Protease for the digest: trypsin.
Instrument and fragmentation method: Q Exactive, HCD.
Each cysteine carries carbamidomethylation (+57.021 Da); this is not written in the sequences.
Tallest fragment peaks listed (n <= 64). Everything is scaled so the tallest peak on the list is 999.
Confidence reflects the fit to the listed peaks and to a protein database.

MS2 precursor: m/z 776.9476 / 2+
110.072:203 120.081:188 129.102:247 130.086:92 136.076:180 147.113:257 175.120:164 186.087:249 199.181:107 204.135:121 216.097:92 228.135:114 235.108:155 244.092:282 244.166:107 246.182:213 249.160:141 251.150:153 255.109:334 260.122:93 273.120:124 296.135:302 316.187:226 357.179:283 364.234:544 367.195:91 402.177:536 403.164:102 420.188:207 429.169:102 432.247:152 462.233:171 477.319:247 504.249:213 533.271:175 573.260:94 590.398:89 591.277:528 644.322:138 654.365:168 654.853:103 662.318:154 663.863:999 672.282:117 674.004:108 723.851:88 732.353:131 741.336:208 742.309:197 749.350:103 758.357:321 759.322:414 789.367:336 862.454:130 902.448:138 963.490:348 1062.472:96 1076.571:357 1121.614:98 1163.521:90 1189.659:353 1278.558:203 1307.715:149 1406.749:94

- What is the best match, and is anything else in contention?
  LIHLIYRPDGEVK
Match probability: 99%
Other contenders: none close

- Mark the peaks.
  - 147.113: y1
- 246.182: y2
- 432.247: y4
- 644.322: y6
- 963.490: y8
- 1076.571: y9
- 1189.659: y10
- 663.863: y11^2
- 364.234: b3
- 477.319: b4
- 590.398: b5
- 1307.715: b11
- 654.365: b11^2
- 129.102: y1-H2O
- 130.086: y1-NH3
- 654.853: y11-H2O^2
- 199.181: a2
- 110.072: imm H
- 136.076: imm Y